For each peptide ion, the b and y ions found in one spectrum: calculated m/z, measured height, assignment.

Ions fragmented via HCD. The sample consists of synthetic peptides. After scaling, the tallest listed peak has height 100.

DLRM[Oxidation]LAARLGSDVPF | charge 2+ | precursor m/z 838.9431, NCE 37
166.086(4.6) [y1]
229.118(5.8) [b2]
263.139(100.0) [y2]
362.207(3.8) [y3]
385.219(17.7) [b3]
472.261(4.3) [b8++]
600.830(14.9) [b11++]
658.343(40.0) [b12++]
707.877(4.5) [b13++]
716.376(3.2) [b6]
724.888(3.4) [y13++]
781.430(18.2) [y14++]
890.473(2.3) [y8]
961.510(5.3) [y9]
1032.547(10.5) [y10]
1145.631(8.5) [y11]

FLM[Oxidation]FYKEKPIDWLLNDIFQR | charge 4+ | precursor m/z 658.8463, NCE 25
261.160(11.3) [b2]
396.704(13.9) [y6++]
408.195(13.0) [b3]
450.246(100.0) [y3]
453.246(18.5) [y7++]
538.939(11.1) [b12+++]
563.330(35.9) [y4]
576.634(27.7) [b13+++]
678.357(35.1) [y5]
714.865(14.0) [b11++]
792.400(95.2) [y6]
807.905(52.1) [b12++]
864.447(79.0) [b13++]
905.484(26.0) [y7]
920.989(19.9) [b14++]
1035.524(51.2) [b16++]

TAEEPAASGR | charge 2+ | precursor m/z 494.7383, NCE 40
173.092(52.4) [b2]
175.119(34.5) [y1]
232.140(4.3) [y2]
279.653(21.0) [y6++]
302.135(13.1) [b3]
319.172(4.6) [y3]
390.210(13.0) [y4]
461.247(13.0) [y5]
558.299(100.0) [y6]
687.342(14.4) [y7]
816.385(23.0) [y8]

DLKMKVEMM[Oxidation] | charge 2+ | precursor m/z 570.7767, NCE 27
166.053(100.0) [y1]
229.118(11.2) [b2]
297.094(32.3) [y2]
357.213(5.2) [b3]
426.136(6.1) [y3]
456.721(87.5) [y7++]
488.254(30.1) [b4]
513.263(75.2) [y8++]
525.205(9.5) [y4]
616.349(9.0) [b5]
653.300(26.7) [y5]
715.417(11.5) [b6]
784.340(96.4) [y6]
844.460(19.3) [b7]
912.435(44.7) [y7]
975.500(47.3) [b8]

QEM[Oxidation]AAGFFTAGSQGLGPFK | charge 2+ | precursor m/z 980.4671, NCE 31
147.113(27.4) [y1]
258.108(34.9) [b2]
391.234(23.3) [y3]
405.144(37.0) [b3]
448.255(68.1) [y4]
476.181(16.4) [b4]
547.218(15.0) [b5]
618.361(24.5) [y6]
751.308(20.0) [b7]
833.452(14.6) [y8]
890.473(64.0) [y9]
961.510(60.1) [y10]
1209.626(85.1) [y12]
1356.695(29.4) [y13]
1413.716(100.0) [y14]
1484.753(40.1) [y15]
1555.790(24.2) [y16]